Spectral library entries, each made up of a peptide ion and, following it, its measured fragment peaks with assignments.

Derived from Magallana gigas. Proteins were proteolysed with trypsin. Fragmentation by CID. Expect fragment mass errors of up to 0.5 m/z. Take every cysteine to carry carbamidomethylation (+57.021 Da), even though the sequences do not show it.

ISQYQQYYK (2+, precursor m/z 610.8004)
310.29	108	y2
311.28	59	?
355.19	193	?
356.18	58	?
460.44	47	?
464.29	42	a4
473.25	148	y3
474.42	64	y3 iso1
492.29	81	b4
493.64	50	?
501.99	445	?
503.01	52	?
509.98	716	?
510.91	516	?
513.09	41	?
543.12	55	?
544.25	47	?
545.55	81	?
553.53	54	?
554.44	303	y8(2+)
578.43	59	?
579.53	48	?
584.55	50	?
586.50	40	?
588.71	78	?
592.54	132	?
593.49	187	?
598.74	202	?
599.42	105	?
601.15	631	?
602.04	999	p-H2O(2+)
602.82	108	?
603.77	86	?
690.39	40	?
691.39	56	?
692.40	56	?
693.46	53	?
710.46	50	?
729.43	236	y5
730.44	108	y5 iso1
748.34	61	b6
756.81	162	?
757.56	96	?
804.45	45	?
805.51	53	?
814.15	174	?
815.10	62	?
841.50	48	?
876.58	69	?
880.52	63	?
891.62	40	?
892.45	435	y6
893.45	228	?
894.42	42	?
911.45	79	b7
1018.57	121	?
1019.55	52	?
1020.47	177	y7
1021.47	87	y7 iso1
1074.53	63	b8
1075.51	59	?
1090.52	43	y8-NH3
1107.49	156	y8
1108.53	64	y8 iso1
Confidence: near certain

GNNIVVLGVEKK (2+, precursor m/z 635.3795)
244.13	156	?
286.20	113	b3
371.33	156	?
391.21	203	?
399.28	129	b4
436.32	102	y8(2+)
454.28	108	?
498.25	86	b5
504.26	154	?
505.21	93	?
520.37	87	?
549.96	213	y10(2+)
560.34	366	y5
561.30	149	y5 iso1
563.21	88	?
571.16	114	?
577.59	98	?
580.38	92	b6-NH3
585.56	258	?
586.46	86	?
593.29	84	?
594.47	88	?
597.31	115	b6
600.12	140	?
602.32	110	?
603.42	161	?
607.10	98	y11(2+)
608.42	86	?
612.44	105	?
613.50	93	?
616.15	159	?
617.11	567	?
618.02	425	?
619.13	83	?
621.14	214	?
622.93	220	?
623.83	174	?
625.15	275	?
626.03	999	p-H2O(2+)
627.00	395	?
673.44	296	y6
674.41	96	y6 iso1
693.37	87	b7-NH3
710.39	105	b7
750.55	96	?
753.52	170	?
764.33	317	?
765.34	264	?
772.51	477	y7
773.53	227	y7 iso1
784.37	123	?
803.02	309	?
803.99	119	?
831.13	151	?
866.62	85	b9
871.53	864	y8
872.54	333	y8 iso1
877.39	138	?
878.42	108	?
887.68	129	?
984.55	118	y9
995.47	89	b10
1024.39	94	?
1025.45	132	?
Confidence: near certain